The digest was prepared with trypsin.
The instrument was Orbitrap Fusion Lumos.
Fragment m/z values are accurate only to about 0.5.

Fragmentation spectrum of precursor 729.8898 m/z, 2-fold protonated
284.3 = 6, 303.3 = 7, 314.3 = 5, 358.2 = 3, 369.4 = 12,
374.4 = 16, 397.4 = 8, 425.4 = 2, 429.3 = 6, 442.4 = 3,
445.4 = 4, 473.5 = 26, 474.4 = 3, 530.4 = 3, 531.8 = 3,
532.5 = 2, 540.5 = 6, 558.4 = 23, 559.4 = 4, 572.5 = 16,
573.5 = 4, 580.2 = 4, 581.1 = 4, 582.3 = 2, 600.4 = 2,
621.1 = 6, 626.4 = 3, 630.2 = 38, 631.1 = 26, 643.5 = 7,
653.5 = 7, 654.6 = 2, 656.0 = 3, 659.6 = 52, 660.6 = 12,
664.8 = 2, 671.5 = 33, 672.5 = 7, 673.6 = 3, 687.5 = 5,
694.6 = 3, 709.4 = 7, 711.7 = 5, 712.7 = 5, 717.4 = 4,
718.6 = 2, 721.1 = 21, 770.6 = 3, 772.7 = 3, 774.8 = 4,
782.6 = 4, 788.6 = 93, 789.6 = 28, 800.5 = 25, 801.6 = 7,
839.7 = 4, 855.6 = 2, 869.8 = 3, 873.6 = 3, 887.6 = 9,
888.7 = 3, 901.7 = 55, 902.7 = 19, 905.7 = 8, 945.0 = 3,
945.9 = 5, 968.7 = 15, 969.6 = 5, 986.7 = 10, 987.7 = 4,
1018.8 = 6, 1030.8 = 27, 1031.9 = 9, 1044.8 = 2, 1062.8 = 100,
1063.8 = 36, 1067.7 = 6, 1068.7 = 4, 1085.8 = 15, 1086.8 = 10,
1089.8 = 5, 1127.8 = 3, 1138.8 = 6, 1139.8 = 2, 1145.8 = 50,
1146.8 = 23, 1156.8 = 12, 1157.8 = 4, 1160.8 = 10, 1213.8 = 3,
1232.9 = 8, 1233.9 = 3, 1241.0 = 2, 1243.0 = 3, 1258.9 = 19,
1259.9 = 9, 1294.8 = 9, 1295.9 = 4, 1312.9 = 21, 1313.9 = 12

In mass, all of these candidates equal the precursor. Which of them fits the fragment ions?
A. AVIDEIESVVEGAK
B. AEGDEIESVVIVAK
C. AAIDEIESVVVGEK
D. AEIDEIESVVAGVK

D fits best. b and y ions matched to peaks: 5 for A, 6 for B, 4 for C and 23 for D.

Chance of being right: 0.99
Peak labels:
303.3,y3
374.4,y4
429.3,b4
473.5,y5
474.4,y5 iso1
530.4,a5
540.5,b5-H2O
558.4,b5
559.4,b5 iso1
572.5,y6
630.2,y12^2
643.5,a6
653.5,b6-H2O
654.6,b6-H2O iso1
659.6,y7
660.6,y7 iso1
671.5,b6
672.5,b6 iso1
694.6,y13^2
721.1,precursor-H2O^2
770.6,y8-H2O
782.6,b7-H2O
788.6,y8
789.6,y8 iso1
800.5,b7
801.6,b7 iso1
887.6,b8
888.7,b8 iso1
901.7,y9
902.7,y9 iso1
968.7,b9-H2O
969.6,b9-H2O iso1
986.7,b9
987.7,b9 iso1
1030.8,y10
1031.9,y10 iso1
1067.7,b10-H2O
1068.7,b10-H2O iso1
1085.8,b10
1086.8,b10 iso1
1127.8,y11-H2O
1138.8,b11-H2O
1139.8,b11-H2O iso1
1145.8,y11
1146.8,y11 iso1
1156.8,b11
1157.8,b11 iso1
1213.8,b12
1258.9,y12
1259.9,y12 iso1
1294.8,b13-H2O
1295.9,b13-H2O iso1
1312.9,b13
1313.9,b13 iso1